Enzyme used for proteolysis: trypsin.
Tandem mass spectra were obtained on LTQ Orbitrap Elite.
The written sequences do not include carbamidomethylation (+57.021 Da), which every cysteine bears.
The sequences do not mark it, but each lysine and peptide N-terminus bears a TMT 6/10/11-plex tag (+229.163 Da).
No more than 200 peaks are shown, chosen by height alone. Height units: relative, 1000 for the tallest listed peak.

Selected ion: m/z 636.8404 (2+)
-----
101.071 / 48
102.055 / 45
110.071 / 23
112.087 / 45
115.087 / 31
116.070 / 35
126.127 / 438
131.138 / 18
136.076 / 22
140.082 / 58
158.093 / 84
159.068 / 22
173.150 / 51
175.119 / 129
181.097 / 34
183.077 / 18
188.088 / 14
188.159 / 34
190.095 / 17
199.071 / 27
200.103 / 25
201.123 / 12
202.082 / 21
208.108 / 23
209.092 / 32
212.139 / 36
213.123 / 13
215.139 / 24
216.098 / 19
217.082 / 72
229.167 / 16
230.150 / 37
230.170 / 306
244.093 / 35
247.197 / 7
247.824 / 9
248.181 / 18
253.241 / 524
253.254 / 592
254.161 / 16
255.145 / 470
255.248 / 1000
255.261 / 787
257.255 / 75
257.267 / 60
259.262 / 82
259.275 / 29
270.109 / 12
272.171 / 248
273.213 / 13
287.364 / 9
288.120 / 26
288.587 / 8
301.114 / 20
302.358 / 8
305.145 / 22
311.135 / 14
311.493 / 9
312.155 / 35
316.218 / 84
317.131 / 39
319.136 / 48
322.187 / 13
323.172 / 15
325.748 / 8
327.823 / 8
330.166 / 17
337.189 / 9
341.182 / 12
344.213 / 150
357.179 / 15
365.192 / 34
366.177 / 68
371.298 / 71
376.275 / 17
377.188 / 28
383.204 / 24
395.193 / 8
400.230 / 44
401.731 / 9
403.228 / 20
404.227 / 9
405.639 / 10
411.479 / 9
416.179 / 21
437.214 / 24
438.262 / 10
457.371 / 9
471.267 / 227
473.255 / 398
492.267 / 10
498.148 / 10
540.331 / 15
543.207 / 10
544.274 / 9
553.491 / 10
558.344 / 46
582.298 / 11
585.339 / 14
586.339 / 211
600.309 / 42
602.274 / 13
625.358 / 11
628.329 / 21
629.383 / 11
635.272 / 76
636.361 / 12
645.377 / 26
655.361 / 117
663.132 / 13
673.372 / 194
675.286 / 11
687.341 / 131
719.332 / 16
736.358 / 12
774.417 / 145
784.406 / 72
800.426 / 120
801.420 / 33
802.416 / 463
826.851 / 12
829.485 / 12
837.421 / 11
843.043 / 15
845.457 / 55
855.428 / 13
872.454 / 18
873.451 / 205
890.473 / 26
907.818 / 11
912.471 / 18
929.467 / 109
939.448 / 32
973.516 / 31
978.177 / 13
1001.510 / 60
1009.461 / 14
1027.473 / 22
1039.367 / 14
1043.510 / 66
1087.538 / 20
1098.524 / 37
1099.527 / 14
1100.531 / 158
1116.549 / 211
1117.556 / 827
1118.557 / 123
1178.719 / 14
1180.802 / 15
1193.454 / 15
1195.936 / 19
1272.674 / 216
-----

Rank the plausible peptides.
NEISEAQPR [very high]

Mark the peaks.
101.07 Q immonium
102.06 E immonium
112.09 R-NH3 immonium
126.13 reporter ion
131.14 reporter ion
158.09 y1-NH3
175.12 y1
230.17 whole tag
254.16 y2-H2O
255.15 y2-NH3
270.11 internal-SEA-H2O
272.17 y2
288.12 internal-SEA
312.16 internal-EIS-H2O
316.22 a1
330.17 internal-EIS
344.21 b1
383.20 y3-NH3
400.23 y3
416.18 internal-SEAQ
471.27 y4
473.26 b2
558.34 a3
582.30 y5-H2O
586.34 b3
600.31 y5
628.33 prec-NH3^2+
645.38 a4
655.36 b4-H2O
673.37 b4
687.34 y6
774.42 a5
784.41 b5-H2O
800.43 y7
802.42 b5
845.46 a6
873.45 b6
929.47 y8
973.52 a7
1001.51 b7
1272.67 prec

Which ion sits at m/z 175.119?
The ion y1 accounts for m/z 175.119: the last residue (R), charge 1+.

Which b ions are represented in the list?
b1, b2, b3, b4, b5, b6 and b7.

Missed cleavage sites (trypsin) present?
There are none.

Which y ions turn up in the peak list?
y1, y2, y3, y4, y5, y6, y7 and y8.